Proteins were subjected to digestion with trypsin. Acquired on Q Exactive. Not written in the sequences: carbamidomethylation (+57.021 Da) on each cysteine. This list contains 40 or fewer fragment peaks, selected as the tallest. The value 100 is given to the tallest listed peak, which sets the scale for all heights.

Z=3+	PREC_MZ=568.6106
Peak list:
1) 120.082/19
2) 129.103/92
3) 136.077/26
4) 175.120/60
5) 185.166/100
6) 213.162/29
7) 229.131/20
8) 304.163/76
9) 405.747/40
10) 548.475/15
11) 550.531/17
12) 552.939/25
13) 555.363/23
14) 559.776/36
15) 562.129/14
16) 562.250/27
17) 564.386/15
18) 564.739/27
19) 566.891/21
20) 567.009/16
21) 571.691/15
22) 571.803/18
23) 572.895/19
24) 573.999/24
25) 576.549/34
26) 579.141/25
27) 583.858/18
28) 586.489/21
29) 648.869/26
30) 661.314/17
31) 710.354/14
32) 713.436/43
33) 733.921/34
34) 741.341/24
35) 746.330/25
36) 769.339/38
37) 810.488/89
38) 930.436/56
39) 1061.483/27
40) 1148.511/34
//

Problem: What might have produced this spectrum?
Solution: LVAGNTSMGYYKDER - very strong, 99%

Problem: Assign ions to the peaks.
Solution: 175.120 y1 +R, 304.163 y2 +E, 710.354 y5 +YKD, 930.436 y7 +GY, 1061.483 y8 +M, 1148.511 y9 +S, 746.330 y13 2+, 213.162 b2 +LV, 185.166 a2, 136.077 imm. Y

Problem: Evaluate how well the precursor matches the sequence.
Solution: The mass error is +6.7 ppm, as the calculated m/z is 568.6068.